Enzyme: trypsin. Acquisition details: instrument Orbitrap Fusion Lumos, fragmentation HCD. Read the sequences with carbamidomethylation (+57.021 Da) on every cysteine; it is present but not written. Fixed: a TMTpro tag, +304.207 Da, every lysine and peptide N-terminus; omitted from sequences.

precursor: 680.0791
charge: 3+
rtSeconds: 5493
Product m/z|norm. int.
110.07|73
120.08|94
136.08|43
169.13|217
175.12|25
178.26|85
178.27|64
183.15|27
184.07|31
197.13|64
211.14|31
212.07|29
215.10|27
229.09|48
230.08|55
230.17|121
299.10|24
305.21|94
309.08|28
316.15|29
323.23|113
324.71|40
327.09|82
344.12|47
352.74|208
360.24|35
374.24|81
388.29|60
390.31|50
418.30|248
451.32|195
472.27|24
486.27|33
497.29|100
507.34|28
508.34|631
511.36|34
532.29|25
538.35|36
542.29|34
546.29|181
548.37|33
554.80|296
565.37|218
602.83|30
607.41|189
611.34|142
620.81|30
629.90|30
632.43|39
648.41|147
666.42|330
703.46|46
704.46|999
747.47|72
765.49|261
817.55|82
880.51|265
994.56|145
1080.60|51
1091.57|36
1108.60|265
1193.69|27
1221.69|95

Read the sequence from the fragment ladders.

Precursor neutral mass is 2037.215 Da (m/z 680.0791, charge state 3+).

y ladder as read from the C-terminus, with water plus a proton (19.018) as the base:
y1 451.32: +432.30 = K(+304.21)
y2 508.34: +57.02 = G
y3 607.41: +99.07 = V
y4 704.46: +97.05 = P
y5 817.55: +113.09 = L/I
Mass difference, last y ion to MH+: 1220.67 = an unresolved gap

In the b series, reading runs from the N-terminus and begins at a proton (1.007):
b1 418.30: +417.29 = L/I with the terminal +304.21
b2 565.37: +147.07 = F
b3 666.42: +101.05 = T
b4 765.49: +99.07 = V
b5 880.51: +115.02 = D
b6 994.56: +114.05 = N
b7 1108.60: +114.04 = N
b8 1221.69: +113.09 = L/I

The matched sequence, IFTVDNNLLPVGK, has a theoretical mass of 2037.212 Da. The steps do not tell L from I, so the letters chosen there are not shown by the ladders.

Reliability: very high, 99%
Assigned peaks: y_1 (451.32) | y_2 (508.34) | y_3 (607.41) | y_4 (704.46) | y_4^2 (352.74) | y_5 (817.55) | b_1 (418.30) | b_2 (565.37) | b_3 (666.42) | b_4 (765.49) | b_5 (880.51) | b_6 (994.56) | b_7 (1108.60) | b_8 (1221.69) | b_3-18 (648.41) | b_4-18 (747.47) | b_7-17 (1091.57) | a_1 (390.31) | a_7 (1080.60) | a_8 (1193.69) | internal-PV-28 (169.13) | internal-LP-28 (183.15) | internal-PV (197.13) | internal-LP (211.14) | internal-VD (215.10) | internal-NN (229.09) | internal-DN (230.08) | internal-TVD (316.15) | internal-DNN (344.12) | immonium F (120.08) | tag ion (305.21)